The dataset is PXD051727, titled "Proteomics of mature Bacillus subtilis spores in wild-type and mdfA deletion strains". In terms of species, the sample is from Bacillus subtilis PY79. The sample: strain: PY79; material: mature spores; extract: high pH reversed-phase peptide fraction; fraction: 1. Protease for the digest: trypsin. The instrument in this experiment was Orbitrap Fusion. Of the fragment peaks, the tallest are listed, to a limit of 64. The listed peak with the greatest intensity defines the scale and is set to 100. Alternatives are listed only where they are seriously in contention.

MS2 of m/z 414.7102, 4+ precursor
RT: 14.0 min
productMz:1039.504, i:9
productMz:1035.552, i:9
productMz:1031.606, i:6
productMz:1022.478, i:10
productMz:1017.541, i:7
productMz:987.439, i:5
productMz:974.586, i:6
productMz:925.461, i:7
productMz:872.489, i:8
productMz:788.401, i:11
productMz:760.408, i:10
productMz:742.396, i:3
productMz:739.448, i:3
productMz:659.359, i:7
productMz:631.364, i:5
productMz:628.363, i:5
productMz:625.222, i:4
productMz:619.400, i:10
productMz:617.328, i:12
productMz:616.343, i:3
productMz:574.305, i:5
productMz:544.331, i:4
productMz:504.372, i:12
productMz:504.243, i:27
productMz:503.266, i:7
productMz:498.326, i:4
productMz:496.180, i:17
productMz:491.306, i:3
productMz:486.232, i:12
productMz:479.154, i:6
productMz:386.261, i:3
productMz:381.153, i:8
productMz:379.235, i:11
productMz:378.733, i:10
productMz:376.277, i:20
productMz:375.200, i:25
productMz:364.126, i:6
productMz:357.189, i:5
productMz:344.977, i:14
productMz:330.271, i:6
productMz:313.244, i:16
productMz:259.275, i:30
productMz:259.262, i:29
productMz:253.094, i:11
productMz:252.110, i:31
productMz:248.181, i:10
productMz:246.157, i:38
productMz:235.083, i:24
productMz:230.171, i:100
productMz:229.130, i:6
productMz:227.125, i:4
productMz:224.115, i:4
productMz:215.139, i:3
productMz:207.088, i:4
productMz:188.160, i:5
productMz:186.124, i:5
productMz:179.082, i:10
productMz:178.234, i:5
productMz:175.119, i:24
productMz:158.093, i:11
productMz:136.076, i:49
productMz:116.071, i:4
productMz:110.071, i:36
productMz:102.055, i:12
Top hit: NHEDEGK[+229.1629]LEEAR
Match probability: 99%
Elemental formula: C65[13C]4H111N20[15N]O26
Error: +0.2 ppm
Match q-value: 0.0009
From protein: Serine hydroxymethyltransferase (glyA, P39148)
Position in protein: 386-397
Protein's organism: Bacillus subtilis
Order not fixed by the main ion series: N1-H2
What each peak is: whole tag at 230.171; y2 at 246.157; immonium H at 110.071; b2 at 252.110; y4 at 504.243; y3 at 375.200; b2-17 at 235.083; y1 at 175.119; b4 at 496.180; y4-18 at 486.232; immonium E at 102.055; y5 at 617.328; y1-17 at 158.093; b7-17 at 1022.478; b7 at 1039.504; b3 at 381.153; internal DEGK[+229.1629] at 659.359; y2-17 at 229.130; b4-17 at 479.154; b3-17 at 364.126; y7 at 1031.606; y6 at 974.586; y3-18 at 357.189; b5 at 625.222; a2 at 224.115; internal EGK[+229.1629] at 544.331